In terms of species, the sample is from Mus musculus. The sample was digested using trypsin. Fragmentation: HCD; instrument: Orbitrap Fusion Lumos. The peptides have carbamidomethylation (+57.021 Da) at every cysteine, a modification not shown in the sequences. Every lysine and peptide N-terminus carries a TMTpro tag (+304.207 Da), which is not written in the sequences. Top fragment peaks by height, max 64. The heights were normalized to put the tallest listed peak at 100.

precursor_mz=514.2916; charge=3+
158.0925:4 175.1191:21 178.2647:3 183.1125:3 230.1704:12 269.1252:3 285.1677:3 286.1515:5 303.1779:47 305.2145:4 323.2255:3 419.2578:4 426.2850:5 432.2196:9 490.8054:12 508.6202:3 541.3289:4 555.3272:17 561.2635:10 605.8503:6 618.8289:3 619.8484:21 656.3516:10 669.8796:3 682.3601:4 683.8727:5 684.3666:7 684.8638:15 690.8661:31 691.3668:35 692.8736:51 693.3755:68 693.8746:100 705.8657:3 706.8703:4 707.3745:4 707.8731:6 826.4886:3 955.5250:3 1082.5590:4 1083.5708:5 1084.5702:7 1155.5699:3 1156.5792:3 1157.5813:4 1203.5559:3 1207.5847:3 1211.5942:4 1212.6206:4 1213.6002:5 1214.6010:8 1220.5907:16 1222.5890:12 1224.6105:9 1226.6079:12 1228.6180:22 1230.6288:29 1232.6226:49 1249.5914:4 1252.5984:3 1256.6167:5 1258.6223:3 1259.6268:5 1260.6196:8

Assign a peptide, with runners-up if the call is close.
- NKEEEQR (99%)

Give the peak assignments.
* 303.1779 = y2
* 619.8484 = b5^2
* 175.1191 = y1
* 555.3272 = b4^2
* 490.8054 = b3^2
* 561.2635 = y4
* 432.2196 = y3
* 683.8727 = b6^2
* 426.2850 = b2^2
* 286.1515 = y2-NH3
* 158.0925 = y1-NH3
* 305.2145 = tag ion
* 419.2578 = b1
* 285.1677 = y2-H2O
* 508.6202 = p-NH3^3

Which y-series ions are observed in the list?
y1, y2, y3 and y4.

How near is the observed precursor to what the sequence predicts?
The m/z should be 514.2907 in theory, so the error is +1.8 ppm.

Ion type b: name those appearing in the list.
b1, b2, b3, b4, b5 and b6.